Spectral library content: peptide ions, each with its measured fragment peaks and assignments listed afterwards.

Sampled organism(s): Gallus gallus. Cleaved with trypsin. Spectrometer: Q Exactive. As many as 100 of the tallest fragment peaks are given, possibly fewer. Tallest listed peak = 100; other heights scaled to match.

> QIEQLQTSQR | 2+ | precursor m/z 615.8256
102.056 23 immonium E
104.053 1
110.071 34
112.087 5 immonium R-NH3
116.071 2
120.081 3
129.080 36
136.075 18
138.065 1
141.075 2
143.118 1
147.105 19
158.092 7 y1-NH3+
169.125 9
171.097 2
175.119 38 y1+
185.148 8
187.096 2
196.145 47
197.130 55
201.115 4
214.155 65 a2+
224.136 24 b2-H2O+
225.124 19 b2-NH3+
228.138 4
230.113 2 internal-QT
233.093 1
237.123 8
240.110 25
242.150 18 b2+
244.166 56
246.177 4
258.123 29
265.119 3
283.144 6
289.131 13
299.155 2
301.156 2 y5-H2O++
303.198 19
308.161 5
311.144 7
326.173 6
341.253 3
343.232 9
353.179 22 b3-H2O+
357.220 3
369.248 15
371.196 16 b3+
390.208 19 y3+
402.271 16
421.727 5 y7-H2O++
440.330 3
446.707 3
452.202 2
454.232 3
464.212 3
474.234 3 y4-NH3+
477.736 3
482.225 11 b4-NH3+
485.724 2
491.257 48 y4+
584.276 3
595.320 5
598.293 8
602.292 13 y5-NH3+
606.821 82 precursor-H2O++
619.316 60 y5+
715.377 4 y6-NH3+
722.383 3 b6-H2O+
732.400 54 y6+
794.325 5
812.315 3
843.436 15 y7-NH3+
860.459 42 y7+
892.386 3
954.465 6
971.486 13 y8-H2O+
989.501 100 y8+
1091.347 13
1102.588 6 y9+
Estimated confidence: 99%